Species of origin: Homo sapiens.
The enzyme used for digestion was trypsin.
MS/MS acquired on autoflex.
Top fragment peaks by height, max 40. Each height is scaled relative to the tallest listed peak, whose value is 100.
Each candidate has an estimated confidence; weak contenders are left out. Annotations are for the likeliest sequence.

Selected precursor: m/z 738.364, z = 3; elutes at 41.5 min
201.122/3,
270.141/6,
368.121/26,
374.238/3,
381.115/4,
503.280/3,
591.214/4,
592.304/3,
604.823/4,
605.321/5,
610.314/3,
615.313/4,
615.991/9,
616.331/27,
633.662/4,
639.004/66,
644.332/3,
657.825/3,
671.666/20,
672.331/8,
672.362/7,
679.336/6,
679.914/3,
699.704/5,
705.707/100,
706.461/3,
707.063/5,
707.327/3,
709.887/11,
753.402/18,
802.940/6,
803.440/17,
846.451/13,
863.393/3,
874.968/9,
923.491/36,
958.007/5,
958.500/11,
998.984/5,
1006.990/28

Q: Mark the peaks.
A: 374.238 is y3+ +NLK, 503.280 is y4+ +E, 604.823 is y11++, 709.887 is y13++ +PI, 753.402 is y14++ +S, 802.940 is y15++ +V, 846.451 is y16++ +S, 874.968 is y17++ +G, 923.491 is y18++ +P, 1006.990 is y19++ +S[Phospho], 671.666 is y19+++, 201.122 is b2+ +TV, 368.121 is b3+ +S[Phospho], 958.007 is y19-H3PO4++, 270.141 is b3-H3PO4+, 591.214 is b6-H2O+, 610.314 is b7-H3PO4+, 615.313 is b13-H3PO4++, 705.707 is prec-H3PO4+++, 605.321 is y11++ 13C

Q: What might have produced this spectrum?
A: TVS[Phospho]PGSVSPIHGQGQVVENLK (near certain, 99%)